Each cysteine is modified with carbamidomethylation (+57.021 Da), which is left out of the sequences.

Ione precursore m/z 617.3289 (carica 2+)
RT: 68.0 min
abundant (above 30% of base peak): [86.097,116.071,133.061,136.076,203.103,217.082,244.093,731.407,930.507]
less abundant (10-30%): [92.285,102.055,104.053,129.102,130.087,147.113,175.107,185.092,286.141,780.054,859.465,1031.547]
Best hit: TTTAQSVEQLR
Estimated confidence: very likely, 90%
Modified residues: none
Theoretical neutral mass: 1232.6361 Da
Matched intensity: 51%
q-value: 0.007
From protein: Coatomer subunit zeta (THAPSDRAFT_23050, B8C5G1)
Protein positions: 46-56
What each peak is:
86.097 → immonium L/I
102.055 → immonium E
175.107 → a2+
185.092 → b2-H2O+
203.103 → b2+
286.141 → b3-H2O+
731.407 → y6+
859.465 → y7+
930.507 → y8+
1031.547 → y9+

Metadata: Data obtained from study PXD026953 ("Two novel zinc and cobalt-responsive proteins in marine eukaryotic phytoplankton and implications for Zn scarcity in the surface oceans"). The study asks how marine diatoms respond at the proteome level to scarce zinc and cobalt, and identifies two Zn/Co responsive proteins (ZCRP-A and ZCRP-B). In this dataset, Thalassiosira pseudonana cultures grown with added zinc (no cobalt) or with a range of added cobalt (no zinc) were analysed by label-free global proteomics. Recorded for this sample: organism: Thalassiosira pseudonana; strain: CCMP1335; material: whole cells; treatment: zinc added (no cobalt); time: log phase; medium: EDTA-buffered trace metal seawater medium. The protein sample was treated with trypsin for digestion. Instrument of acquisition: Q Exactive.